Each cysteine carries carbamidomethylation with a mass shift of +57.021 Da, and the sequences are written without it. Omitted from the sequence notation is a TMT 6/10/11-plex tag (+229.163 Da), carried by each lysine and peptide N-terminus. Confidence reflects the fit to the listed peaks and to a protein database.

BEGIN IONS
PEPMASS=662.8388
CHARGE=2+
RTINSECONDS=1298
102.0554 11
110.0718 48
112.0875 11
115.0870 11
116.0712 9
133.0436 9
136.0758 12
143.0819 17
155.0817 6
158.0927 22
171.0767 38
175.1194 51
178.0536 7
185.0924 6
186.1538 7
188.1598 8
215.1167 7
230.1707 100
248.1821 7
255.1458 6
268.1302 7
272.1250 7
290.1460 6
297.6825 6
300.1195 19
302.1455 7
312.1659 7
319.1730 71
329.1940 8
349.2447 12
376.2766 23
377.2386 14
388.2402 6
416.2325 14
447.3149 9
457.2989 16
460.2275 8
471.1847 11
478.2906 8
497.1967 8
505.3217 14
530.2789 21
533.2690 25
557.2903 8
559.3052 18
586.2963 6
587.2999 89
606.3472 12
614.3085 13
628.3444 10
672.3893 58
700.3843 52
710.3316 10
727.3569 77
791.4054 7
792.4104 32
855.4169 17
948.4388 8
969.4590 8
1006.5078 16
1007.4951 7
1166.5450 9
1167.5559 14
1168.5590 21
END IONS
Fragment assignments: cleaved tag = 230.1707, y_3 = 319.1730, y_1 = 175.1194, b_5 = 792.4104, y_5 = 533.2690, y_1-NH3 = 158.0927, b_7 = 1006.5078, b_1 = 377.2386, b_3 = 606.3472, a_1 = 349.2447, imm. R-NH3 = 112.0875, y_9 = 948.4388, b_2 = 478.2906, y_3-NH3 = 302.1455, y_2-NH3 = 215.1167
Interpretation: FTQADVDSGR
Est. probability: 0.99
Elemental formula: C53[13C]4H90N15[15N]O20
Calculated monoisotopic mass: 1323.6622 Da
Precursor mass error: +0.7 ppm
Matched intensity: 33%
Cleavages seen: 6 of 9
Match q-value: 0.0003
Order taken from the database: A4-D5, V6-D7, S8-G9

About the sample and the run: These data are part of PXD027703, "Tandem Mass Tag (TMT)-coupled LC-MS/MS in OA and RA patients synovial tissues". This one is from Homo sapiens. Protease used: trypsin. Spectra were acquired by HCD fragmentation; the instrument was Q Exactive.